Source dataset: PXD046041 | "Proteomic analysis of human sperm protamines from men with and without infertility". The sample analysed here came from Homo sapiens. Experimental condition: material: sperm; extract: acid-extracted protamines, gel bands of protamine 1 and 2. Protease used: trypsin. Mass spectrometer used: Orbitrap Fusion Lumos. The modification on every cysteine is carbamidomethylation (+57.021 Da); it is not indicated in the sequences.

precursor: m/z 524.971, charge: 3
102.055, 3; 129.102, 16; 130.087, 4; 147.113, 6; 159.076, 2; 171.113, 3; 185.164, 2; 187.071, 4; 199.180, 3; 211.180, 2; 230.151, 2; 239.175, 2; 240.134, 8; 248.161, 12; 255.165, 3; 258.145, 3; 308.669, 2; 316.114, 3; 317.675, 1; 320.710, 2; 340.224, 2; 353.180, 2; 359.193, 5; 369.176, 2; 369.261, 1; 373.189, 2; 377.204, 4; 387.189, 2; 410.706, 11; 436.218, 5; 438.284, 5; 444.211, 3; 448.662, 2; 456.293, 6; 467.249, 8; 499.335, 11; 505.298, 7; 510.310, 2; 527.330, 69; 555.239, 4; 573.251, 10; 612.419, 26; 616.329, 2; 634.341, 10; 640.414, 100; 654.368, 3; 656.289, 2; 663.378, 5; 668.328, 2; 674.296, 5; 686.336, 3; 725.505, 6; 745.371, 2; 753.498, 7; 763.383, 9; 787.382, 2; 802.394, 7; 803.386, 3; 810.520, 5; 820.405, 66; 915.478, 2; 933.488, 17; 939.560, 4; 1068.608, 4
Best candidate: RLVSALIGEEKETK, secure, 99%
Elemental formula: C68H121N19O23
Share of listed intensity explained: 91%
Cleavages seen: 11 of 13
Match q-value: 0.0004
Protein's organism: Homo sapiens
Observed mass: 1571.891 Da
Fragment matches:
immonium E 102.055
y1-H2O 129.102
y1-NH3 130.087
y1 147.113
int. SA 159.076
int. IG 171.113
int. GE 187.071
y2-H2O 230.151
int. EK-H2O 240.134
y2 248.161
b5-H2O^2+ 255.165
int. EK 258.145
y5-H2O^2+ 308.669
int. GEE 316.114
y5^2+ 317.675
b6^2+ 320.710
y3-H2O 359.193
int. EEK-H2O 369.176
b3 369.261
y6-H2O^2+ 373.189
y3 377.204
int. EEK 387.189
y7^2+ 410.706
b4-H2O 438.284
int. GEEK 444.211
b4 456.293
y8^2+ 467.249
a5 499.335
y4 505.298
b5 527.330
a6 612.419
y5-H2O 616.329
y5 634.341
b6 640.414
b12-H2O^2+ 654.368
b12^2+ 663.378
a7 725.505
y6-H2O 745.371
b7 753.498
y6 763.383
y7-H2O 802.394
y7-NH3 803.386
b8 810.520
y7 820.405
y8-H2O 915.478
y8 933.488
b9 939.560
b10 1068.608